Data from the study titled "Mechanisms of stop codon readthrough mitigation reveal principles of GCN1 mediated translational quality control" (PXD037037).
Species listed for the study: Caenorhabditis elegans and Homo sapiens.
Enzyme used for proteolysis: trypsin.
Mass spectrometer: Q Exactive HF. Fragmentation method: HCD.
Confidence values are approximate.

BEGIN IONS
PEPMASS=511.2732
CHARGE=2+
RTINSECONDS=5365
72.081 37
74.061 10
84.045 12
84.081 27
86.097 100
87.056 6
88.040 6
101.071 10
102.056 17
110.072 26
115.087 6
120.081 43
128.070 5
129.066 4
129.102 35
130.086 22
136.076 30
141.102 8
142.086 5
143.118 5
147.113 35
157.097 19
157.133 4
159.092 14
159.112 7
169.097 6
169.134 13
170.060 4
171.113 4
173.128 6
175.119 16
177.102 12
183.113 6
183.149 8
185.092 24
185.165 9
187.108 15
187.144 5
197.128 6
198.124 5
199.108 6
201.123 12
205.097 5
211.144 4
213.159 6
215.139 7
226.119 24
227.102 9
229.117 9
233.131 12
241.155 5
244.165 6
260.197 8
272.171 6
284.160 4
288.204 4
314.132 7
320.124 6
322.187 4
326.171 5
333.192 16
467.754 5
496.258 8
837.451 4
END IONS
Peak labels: 147.113 -> y1 +K, 333.192 -> y2 +W, 496.258 -> y3 +Y, 837.451 -> y6 +EVI, 467.754 -> y7 2+ +P, 185.092 -> b2 +SP, 314.132 -> b3 +E, 129.102 -> y1-H2O, 130.086 -> y1-NH3, 157.097 -> a2, 326.171 -> internal-PEV, 72.081 -> imm(V), 84.045 -> imm(E-H2O), 84.081 -> imm(K-NH3), 86.097 -> imm(L/I), 102.056 -> imm(E), 136.076 -> imm(Y), 159.092 -> imm(W)
ID: SPEVIYWK
Conf.: very high
Lower-ranked matches: none
Modifications: none
Chemical formula: C50H72N10O13
Backbone bonds with an ion: 6 of 7
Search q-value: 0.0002
Source protein: Mitogen-activated protein kinase pmk-3 (pmk-3, O44514)
Location: 295-302
Taxon: Caenorhabditis elegans
Observed mass: 1020.532 Da